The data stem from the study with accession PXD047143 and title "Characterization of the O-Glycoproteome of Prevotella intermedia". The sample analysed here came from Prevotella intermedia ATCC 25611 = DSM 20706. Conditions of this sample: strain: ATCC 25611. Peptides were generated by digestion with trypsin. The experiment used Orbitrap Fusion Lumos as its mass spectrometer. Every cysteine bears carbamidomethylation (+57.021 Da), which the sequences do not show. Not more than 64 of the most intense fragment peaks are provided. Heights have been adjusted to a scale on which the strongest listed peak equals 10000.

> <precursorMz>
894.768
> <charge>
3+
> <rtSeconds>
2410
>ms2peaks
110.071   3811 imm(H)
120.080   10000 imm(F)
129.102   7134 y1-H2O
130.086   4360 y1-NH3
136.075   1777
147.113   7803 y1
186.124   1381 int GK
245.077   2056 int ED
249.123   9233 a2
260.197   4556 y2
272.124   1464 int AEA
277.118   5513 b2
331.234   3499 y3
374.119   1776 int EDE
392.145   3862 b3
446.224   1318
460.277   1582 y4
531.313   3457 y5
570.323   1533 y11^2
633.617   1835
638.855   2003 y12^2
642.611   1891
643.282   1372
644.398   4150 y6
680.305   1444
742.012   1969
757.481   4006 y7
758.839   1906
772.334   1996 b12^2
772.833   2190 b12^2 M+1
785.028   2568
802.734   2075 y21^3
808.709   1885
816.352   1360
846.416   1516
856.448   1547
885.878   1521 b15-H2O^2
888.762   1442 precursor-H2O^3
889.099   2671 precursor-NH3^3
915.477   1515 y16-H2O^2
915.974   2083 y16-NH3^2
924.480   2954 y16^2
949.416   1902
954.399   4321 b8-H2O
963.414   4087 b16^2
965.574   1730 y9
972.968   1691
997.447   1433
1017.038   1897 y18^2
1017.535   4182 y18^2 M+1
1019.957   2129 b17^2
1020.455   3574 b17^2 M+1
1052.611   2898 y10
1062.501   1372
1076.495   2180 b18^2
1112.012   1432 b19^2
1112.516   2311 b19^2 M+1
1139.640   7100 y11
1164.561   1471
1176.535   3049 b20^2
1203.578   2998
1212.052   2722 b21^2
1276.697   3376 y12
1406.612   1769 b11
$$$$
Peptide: FEDEEGKHTFWHSSAHLLAEALK (99%)
Mods: none | Chemical formula: C122H176N32O37 | From protein: Threonine--tRNA ligase (thrS, A0A0S3UHV0) | Protein positions: 62-84 | Organism: Prevotella intermedia | Measured neutral mass: 2681.282 Da